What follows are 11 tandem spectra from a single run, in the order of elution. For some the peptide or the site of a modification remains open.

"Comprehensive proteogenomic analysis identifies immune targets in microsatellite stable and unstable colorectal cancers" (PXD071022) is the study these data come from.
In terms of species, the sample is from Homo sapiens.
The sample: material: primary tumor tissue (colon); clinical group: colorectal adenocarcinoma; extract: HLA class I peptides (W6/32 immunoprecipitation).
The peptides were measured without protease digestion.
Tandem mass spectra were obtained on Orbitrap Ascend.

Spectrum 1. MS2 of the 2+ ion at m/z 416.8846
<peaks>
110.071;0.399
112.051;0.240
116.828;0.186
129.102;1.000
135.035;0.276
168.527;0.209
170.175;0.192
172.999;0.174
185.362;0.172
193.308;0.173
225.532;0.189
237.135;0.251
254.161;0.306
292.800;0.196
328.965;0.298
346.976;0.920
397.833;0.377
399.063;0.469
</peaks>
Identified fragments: none made
Possible identities: not identified

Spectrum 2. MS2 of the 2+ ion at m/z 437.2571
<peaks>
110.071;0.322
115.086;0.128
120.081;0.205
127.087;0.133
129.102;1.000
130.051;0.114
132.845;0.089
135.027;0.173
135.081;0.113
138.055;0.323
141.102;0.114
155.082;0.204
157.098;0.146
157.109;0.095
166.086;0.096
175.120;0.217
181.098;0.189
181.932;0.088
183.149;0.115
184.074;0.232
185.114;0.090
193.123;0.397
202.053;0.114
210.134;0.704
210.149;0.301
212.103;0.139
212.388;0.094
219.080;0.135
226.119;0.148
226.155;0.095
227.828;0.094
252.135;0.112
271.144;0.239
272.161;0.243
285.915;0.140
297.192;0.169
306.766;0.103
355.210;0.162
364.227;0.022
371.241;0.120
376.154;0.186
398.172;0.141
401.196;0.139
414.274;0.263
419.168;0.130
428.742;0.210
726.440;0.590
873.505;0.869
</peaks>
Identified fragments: none made
Possible identities: not identified

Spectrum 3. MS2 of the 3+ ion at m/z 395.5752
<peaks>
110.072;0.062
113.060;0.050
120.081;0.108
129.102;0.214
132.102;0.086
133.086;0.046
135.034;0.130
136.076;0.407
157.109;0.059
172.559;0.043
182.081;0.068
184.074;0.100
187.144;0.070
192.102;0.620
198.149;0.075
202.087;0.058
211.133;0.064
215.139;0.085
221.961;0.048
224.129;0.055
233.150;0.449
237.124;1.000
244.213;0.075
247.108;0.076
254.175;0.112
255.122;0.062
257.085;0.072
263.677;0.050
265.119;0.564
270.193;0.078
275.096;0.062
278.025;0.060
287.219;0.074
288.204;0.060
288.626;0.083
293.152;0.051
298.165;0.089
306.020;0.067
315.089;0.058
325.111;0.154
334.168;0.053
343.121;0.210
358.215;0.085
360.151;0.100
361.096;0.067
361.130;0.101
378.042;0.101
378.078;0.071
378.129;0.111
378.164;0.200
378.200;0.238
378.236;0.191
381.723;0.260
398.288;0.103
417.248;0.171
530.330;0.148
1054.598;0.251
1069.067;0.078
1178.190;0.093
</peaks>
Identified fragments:
132.102,y1 +L
288.204,y2 +R
417.248,y3 +E
530.330,y4 +I
270.193,b2 +RL
398.288,b3 +K
263.677,b4 2+ +Q
Possible identities:
1. RLKQEIERL, 90%

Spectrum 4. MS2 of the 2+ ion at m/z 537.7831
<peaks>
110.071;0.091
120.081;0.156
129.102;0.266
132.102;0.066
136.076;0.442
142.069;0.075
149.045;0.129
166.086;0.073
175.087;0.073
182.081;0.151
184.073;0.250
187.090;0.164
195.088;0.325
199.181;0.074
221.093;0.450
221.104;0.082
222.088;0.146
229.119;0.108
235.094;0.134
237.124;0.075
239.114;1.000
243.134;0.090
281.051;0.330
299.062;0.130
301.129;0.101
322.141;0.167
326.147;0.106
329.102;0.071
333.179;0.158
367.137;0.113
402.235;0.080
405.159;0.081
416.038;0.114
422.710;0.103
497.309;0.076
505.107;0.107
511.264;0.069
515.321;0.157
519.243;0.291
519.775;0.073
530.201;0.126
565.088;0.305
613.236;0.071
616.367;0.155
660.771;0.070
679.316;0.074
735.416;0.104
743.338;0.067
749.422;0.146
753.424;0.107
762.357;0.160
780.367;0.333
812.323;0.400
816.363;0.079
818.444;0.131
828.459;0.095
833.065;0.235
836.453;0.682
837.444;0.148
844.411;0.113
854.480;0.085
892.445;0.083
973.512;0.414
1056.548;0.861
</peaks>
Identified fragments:
166.086,y1 +F
749.422,y7
836.453,y8 +S
973.512,y9 +H
239.114,b2 +TH
326.147,b3 +S
818.444,y8-H2O
221.104,b2-H2O
110.071,imm. H
120.081,imm. F
Possible identities:
1. THSSVVLQGF, 40%

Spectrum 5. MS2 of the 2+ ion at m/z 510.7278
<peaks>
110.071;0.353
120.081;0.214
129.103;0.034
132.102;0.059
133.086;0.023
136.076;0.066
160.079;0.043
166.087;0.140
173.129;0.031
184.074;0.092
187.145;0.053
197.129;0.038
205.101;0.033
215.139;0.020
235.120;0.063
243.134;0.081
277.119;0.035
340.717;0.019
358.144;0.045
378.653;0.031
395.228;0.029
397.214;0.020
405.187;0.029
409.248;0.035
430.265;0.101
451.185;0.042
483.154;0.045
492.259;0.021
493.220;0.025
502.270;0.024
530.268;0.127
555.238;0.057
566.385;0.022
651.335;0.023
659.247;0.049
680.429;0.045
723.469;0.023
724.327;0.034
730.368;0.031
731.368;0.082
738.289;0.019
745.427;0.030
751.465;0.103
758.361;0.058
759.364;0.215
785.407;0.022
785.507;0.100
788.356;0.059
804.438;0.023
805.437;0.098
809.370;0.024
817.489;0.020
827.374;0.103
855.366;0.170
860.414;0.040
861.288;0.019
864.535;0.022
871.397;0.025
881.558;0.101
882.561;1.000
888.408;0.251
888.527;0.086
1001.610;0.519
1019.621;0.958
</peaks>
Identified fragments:
166.087,y1 +F
788.356,y7
659.247,b6
378.653,b7 2+ +P
855.366,b8 +V
871.397,y8-H2O
738.289,b7-H2O
205.101,a2
827.374,a8
110.071,imm. H
120.081,imm. F
Possible identities:
1. MTSDHSPVF, 65%

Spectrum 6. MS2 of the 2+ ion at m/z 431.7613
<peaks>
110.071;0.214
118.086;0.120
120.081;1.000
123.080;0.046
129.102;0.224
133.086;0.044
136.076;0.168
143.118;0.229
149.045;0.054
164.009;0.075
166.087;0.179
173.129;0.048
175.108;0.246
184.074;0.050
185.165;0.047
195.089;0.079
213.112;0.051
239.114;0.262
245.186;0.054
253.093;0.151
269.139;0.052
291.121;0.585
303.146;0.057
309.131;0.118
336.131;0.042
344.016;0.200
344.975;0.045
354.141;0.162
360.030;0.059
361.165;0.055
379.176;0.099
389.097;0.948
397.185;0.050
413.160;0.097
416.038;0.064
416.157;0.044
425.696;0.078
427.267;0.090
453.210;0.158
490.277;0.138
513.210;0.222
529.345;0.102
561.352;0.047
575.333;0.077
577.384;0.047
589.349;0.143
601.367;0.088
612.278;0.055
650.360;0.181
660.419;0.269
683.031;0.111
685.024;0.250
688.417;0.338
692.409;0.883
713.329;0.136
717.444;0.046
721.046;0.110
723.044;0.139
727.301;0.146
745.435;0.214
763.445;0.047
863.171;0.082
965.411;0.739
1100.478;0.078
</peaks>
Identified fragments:
118.086,y1 +V
175.108,y2 +G
529.345,y5 +RVV
692.409,y6 +Y
490.277,b4
589.349,b5 +V
688.417,b6 +V
745.435,b7 +G
143.118,a2
561.352,a5
660.419,a6
717.444,a7
136.076,imm. Y
Possible identities:
1. GLYRVVGV, 95%
Further peaks fit a co-eluting peptide: THDVPYHDYF [z=3] - y1 166.087, b2 239.114, b3 354.141, b4 453.210, b6 713.329, b8 965.411

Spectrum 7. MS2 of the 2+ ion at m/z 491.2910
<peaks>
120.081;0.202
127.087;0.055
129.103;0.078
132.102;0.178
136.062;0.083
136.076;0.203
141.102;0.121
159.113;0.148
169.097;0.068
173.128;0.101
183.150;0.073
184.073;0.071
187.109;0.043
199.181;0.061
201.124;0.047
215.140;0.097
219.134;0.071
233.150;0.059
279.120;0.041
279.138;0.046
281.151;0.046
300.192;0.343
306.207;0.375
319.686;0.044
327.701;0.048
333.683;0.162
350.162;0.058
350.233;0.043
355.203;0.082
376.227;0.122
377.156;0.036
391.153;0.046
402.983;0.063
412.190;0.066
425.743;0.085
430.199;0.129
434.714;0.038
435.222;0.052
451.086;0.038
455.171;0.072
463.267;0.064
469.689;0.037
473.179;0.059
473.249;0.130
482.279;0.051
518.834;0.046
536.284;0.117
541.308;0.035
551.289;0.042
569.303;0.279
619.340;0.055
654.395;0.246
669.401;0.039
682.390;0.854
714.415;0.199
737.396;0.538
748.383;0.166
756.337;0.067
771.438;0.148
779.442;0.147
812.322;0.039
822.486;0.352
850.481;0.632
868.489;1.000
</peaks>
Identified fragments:
132.102,y1 +L
300.192,y3 +PA
771.438,y7
868.489,y8 +P
569.303,b5
682.390,b6 +L
779.442,b7 +P
850.481,b8 +A
425.743,b8 2+
551.289,b5-H2O
183.150,a2
541.308,a5
654.395,a6
822.486,a8
141.102,PA-CO internal
169.097,PA internal
173.128,SL-CO internal
201.124,SL internal
Possible identities:
1. LPDRSLPAL, 98%

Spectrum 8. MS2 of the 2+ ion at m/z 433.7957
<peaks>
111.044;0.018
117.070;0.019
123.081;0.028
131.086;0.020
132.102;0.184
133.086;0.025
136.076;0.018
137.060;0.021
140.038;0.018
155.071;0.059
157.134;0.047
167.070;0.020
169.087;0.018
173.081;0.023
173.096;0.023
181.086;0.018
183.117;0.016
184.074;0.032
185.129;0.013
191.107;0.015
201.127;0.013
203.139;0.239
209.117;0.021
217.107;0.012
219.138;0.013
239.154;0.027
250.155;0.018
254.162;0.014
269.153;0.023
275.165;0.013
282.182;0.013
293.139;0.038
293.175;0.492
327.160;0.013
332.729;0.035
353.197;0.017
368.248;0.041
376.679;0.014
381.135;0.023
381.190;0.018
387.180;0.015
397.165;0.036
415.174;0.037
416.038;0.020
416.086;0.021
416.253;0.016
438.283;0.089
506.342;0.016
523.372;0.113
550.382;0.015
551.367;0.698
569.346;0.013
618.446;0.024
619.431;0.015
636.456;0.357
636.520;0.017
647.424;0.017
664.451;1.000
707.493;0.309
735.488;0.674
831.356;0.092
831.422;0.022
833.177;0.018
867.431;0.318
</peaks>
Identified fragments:
132.102,y1 +L
203.139,y2 +A
254.162,b2 +RP
438.283,b4 +LA
551.367,b5 +L
664.451,b6 +L
332.729,b6 2+
735.488,b7 +A
368.248,b7 2+
185.129,y2-H2O
647.424,b6-NH3
523.372,a5
636.456,a6
707.493,a7
282.182,PLA internal
Possible identities:
1. RPLALLAL, 85%

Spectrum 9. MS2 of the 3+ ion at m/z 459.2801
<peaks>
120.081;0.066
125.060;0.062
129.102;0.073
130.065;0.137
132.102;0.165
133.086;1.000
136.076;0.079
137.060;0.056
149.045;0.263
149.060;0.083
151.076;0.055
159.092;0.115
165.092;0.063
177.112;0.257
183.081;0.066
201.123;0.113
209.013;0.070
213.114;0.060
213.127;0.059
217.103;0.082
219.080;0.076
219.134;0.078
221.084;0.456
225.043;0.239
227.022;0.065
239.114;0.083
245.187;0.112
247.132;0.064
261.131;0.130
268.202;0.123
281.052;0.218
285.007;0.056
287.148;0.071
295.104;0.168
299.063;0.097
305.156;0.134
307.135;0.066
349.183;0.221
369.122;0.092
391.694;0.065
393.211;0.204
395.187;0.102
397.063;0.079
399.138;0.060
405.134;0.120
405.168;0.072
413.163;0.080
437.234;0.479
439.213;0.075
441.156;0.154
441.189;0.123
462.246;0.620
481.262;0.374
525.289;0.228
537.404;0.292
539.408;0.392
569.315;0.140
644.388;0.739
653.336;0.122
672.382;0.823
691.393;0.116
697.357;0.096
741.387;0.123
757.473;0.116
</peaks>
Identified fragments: none made
Possible identities: no confident match

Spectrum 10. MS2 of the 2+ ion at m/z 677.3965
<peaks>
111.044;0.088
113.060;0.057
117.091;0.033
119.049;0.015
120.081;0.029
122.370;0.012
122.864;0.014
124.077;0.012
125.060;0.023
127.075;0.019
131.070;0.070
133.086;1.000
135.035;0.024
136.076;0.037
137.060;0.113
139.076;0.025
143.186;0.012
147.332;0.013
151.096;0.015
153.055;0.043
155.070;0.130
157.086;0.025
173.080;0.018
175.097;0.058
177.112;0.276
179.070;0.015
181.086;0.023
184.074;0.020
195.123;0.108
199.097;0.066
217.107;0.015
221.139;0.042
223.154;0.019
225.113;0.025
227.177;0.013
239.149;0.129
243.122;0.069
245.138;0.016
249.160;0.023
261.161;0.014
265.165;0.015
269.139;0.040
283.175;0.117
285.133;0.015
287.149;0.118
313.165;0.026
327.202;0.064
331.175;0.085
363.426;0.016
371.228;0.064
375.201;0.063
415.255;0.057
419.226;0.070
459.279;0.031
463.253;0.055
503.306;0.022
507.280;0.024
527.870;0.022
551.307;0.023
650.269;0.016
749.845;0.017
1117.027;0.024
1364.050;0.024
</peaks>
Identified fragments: none made
Possible identities: no reliable match

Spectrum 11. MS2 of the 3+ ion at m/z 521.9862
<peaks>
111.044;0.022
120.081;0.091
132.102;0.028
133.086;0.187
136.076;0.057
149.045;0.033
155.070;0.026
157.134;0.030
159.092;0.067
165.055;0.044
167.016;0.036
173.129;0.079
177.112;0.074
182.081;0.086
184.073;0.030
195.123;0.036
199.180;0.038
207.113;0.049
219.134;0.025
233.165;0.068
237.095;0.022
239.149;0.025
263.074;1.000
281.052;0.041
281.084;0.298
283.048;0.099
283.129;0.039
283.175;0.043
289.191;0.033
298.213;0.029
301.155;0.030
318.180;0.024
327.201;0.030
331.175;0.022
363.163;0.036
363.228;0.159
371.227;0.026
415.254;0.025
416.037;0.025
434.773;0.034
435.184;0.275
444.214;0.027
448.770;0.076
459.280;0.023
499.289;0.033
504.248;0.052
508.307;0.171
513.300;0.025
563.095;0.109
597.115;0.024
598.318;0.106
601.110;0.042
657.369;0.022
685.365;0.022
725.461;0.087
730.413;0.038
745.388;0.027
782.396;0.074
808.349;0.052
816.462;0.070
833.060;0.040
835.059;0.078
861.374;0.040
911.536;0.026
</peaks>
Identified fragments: none made
Possible identities: none found